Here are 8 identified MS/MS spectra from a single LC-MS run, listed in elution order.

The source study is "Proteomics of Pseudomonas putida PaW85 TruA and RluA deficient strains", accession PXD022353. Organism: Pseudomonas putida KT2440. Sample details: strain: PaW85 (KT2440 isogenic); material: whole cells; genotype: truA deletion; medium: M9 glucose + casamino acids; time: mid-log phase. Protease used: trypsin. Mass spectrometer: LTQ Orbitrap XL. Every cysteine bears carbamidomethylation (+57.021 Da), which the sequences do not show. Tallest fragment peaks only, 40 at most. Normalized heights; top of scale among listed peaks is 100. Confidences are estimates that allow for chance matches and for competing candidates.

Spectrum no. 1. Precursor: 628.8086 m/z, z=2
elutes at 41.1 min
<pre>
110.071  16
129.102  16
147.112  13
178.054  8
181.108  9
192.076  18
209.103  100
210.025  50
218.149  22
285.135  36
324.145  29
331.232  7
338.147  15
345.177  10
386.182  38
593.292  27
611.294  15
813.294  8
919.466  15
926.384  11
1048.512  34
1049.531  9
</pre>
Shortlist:
- AHEDGSSEIIAK 99%
Molecular formula: C52H85N15O21 | Mass error: -1.4 ppm | From protein: Transmembrane sensor (PP_0866, Q88PI4) | Measured neutral mass: 1255.603 Da | Stretches of unproven order: D4-E8
Explained peaks:
  209.103 b2
  1048.512 y10
  593.292 y11^2
  218.149 y2
  129.102 y1-18
  110.071 immonium H
  338.147 b3
  919.466 y9
  147.112 y1
  926.384 b9
  181.108 a2
  813.294 b8
  331.232 y3

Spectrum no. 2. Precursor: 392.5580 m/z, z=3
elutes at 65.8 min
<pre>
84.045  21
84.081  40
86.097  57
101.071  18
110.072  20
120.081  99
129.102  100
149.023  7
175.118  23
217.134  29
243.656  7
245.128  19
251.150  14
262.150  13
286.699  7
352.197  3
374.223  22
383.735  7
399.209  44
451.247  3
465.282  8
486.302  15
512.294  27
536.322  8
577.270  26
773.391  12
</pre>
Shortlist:
- HLTIAQISHR 99%
Molecular formula: C51H86N18O14 | Mass error: -4.2 ppm | Measured neutral mass: 1174.652 Da | Stretches of unproven order: H1-L2, S8-H9
Explained peaks:
  86.097 immonium L/I
  399.209 y3
  512.294 y4
  175.118 y1
  84.045 immonium Q-17
  110.072 immonium H
  101.071 immonium Q
  251.150 b2
  465.282 b4
  536.322 b5
  352.197 b3

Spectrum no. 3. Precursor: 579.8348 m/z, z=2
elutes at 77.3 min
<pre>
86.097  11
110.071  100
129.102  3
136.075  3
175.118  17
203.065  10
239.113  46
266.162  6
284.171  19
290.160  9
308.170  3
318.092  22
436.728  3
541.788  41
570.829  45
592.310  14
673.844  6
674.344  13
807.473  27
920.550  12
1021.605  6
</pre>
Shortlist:
- HTLPAELLHK 90%
Molecular formula: C53H87N15O14 | Mass error: -0.6 ppm | From protein: S-adenosylmethionine synthase (metK, Q88D60) | Measured neutral mass: 1157.655 Da | Stretches of unproven order: P4-L8, H9-K10
Explained peaks:
  110.071 immonium H
  239.113 b2
  570.829 prec-18^2
  807.473 y7
  284.171 y2
  920.550 y8
  86.097 immonium L/I
  1021.605 y9
  266.162 y2-18
  129.102 y1-18

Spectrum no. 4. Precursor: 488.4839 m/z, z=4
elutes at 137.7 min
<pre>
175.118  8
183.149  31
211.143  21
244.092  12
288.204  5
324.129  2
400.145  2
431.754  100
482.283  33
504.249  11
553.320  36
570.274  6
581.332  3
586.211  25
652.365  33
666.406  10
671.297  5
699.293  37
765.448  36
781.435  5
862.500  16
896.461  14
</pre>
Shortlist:
- MMHADLIDQDDLAGHLR 99%
Molecular formula: C81H131N25O27S2 | Mass error: -1.2 ppm | From protein: Uncharacterized protein (PP_0299, Q88R35) | Measured neutral mass: 1949.906 Da | Stretches of unproven order: M1-H3, A4-D5, D8-Q9, G14-H15
Explained peaks:
  699.293 b6
  553.320 y5
  482.283 y4
  586.211 b5
  896.461 y8
  244.092 internal DQ
  504.249 y9-17^2
  666.406 y6
  175.118 y1
  570.274 y10^2
  781.435 y7
  288.204 y2
  671.297 a6
  324.129 internal HAD
  400.145 b3

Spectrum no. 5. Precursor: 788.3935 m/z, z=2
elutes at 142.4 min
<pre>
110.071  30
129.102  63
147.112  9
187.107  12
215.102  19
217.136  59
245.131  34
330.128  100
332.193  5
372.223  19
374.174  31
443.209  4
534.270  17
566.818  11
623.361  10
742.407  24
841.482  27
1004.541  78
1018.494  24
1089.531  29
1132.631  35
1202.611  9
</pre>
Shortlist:
- MLELANEQIAMGQK 99%
Molecular formula: C66H114N18O22S2 | Mass error: -4.6 ppm | From protein: phosphoenolpyruvate--protein phosphotransferase (fruB, Q88PQ5) | Measured neutral mass: 1574.772 Da | Stretches of unproven order: M1-L2, N6-I9, A10-M11, G12-Q13
Explained peaks:
  129.102 y1-18
  217.136 a2
  245.131 b2
  374.174 b3
  1089.531 y10
  1018.494 y9
  534.270 y5
  147.112 y1
  1202.611 y11
  332.193 y3
Likely interfering peptide: DVDIKYVLQEGPAK (2+), giving b2 215.102, b3 330.128, y4 372.223, b4 443.209, y7 742.407, y9 1004.541, y10 1132.631

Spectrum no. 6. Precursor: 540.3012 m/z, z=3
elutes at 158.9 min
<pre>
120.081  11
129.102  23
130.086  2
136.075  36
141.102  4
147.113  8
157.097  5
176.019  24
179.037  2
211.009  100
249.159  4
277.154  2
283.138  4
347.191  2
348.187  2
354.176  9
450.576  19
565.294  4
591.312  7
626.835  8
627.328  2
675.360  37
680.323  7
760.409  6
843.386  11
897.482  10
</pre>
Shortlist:
- VGLPANAVHDLLASNK 99%
Molecular formula: C71H119N21O22 | Mass error: -1.3 ppm | From protein: Peptidase, M23/M37 family (PP_0435, Q88QQ3) | Measured neutral mass: 1617.882 Da | Stretches of unproven order: V1-G2, N6-V8, H9-A13, S14-N15
Explained peaks:
  675.360 y13^2
  129.102 a2
  450.576 y13^3
  897.482 y8
  354.176 internal PANA
  626.835 y12^2
  147.113 y1
  591.312 y11^2
  157.097 b2
  283.138 internal PAN
  130.086 y1-17
  348.187 y3
Likely interfering peptide: IYVQDGVYDAFAEK (3+), giving b2 277.154, y3 347.191, y5 565.294, y6 680.323, y7 843.386

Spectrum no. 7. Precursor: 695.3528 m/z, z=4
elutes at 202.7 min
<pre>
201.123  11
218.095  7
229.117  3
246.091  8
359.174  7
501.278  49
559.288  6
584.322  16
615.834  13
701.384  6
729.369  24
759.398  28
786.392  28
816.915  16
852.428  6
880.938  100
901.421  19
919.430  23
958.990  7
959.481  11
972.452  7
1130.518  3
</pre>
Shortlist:
- KCPVVYDGVGADTWLTSLDCLRPR 90%
Molecular formula: C121H192N34O37S2 | Mass error: +6.9 ppm | From protein: NADPH:quinone reductase (qor-I, Q88RQ7) | Measured neutral mass: 2777.382 Da | Stretches of unproven order: K1-V5, Y6-D7, T13-W14, T16-D19, C20-R24
Explained peaks:
  880.938 y15^2
  759.398 y12^2
  729.369 b6-18
  919.430 b8
  901.421 b8-18
  816.915 y13^2
  584.322 b5
  615.834 y10^2
  201.123 internal SL
  958.990 y17^2
  701.384 y5
  559.288 y9^2
  852.428 y14^2
  229.117 internal LD

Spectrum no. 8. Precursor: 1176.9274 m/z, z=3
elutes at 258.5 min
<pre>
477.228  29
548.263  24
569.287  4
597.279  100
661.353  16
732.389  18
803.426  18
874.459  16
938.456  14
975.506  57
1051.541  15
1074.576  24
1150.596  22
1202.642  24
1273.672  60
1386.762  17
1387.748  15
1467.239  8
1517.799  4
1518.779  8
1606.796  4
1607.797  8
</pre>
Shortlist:
- HMSQLPPFLVENGGVNSGFMIAQVTAAALASENK 99%
Molecular formula: C155H246N42O48S2 | Mass error: +1.8 ppm | From protein: Histidine ammonia-lyase (hutH, Q88CZ7) | Measured neutral mass: 3527.760 Da | Stretches of unproven order: H1-L5, P6-F8, E11-V15, N16-F19, S31-K34
Explained peaks:
  597.279 b5
  1273.672 y13
  975.506 y10
  477.228 y4
  1202.642 y12
  548.263 y5
  1074.576 y11
  1150.596 b10
  732.389 y7
  803.426 y8
  1386.762 y14
  661.353 y6
  874.459 y9
  1051.541 b9
  938.456 b8
  1517.799 y15
  569.287 a5
  1606.796 b15